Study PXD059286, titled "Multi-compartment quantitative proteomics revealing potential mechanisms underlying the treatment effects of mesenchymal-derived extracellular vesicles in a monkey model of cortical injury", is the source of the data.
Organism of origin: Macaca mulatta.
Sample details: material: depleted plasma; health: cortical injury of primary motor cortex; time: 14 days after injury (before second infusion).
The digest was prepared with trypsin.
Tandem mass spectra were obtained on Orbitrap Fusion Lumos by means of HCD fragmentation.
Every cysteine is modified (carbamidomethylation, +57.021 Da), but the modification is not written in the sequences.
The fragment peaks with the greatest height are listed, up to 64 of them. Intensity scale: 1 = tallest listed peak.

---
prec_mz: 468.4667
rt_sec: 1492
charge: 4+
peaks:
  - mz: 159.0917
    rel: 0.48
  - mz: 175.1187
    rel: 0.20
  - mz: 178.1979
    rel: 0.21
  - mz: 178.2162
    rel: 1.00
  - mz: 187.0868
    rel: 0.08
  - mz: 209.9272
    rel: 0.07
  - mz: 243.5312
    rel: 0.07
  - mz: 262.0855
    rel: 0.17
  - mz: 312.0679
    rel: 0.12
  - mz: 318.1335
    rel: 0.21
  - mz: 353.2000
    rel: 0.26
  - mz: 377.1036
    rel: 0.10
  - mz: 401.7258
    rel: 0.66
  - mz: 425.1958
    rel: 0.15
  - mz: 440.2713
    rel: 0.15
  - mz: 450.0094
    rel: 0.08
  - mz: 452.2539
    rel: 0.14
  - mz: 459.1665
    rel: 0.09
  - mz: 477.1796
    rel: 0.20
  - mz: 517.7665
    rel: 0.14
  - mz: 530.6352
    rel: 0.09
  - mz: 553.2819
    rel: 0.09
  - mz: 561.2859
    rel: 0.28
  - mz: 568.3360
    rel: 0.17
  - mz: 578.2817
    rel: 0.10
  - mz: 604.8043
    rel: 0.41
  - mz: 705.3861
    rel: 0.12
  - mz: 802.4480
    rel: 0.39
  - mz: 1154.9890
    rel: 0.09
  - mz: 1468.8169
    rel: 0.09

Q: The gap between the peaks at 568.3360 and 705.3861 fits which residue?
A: A gap of 137.0501 fits histidine (H), residue mass 137.0589.

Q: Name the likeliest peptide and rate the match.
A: TCQSWSSMTPHQHKR
Match probability: 99%

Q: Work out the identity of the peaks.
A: immonium W at 159.0917, y1 at 175.1187, b2 at 262.0855, y5(2+) at 353.2000, y6(2+) at 401.7258, y3 at 440.2713, y7(2+) at 452.2539, b4-18 at 459.1665, b4 at 477.1796, y8(2+) at 517.7665, y9(2+) at 561.2859, y4 at 568.3360, y10(2+) at 604.8043, y5 at 705.3861, y6 at 802.4480

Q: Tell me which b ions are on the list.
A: b2 and b4.

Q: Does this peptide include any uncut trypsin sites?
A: The peptide has 1, after K14.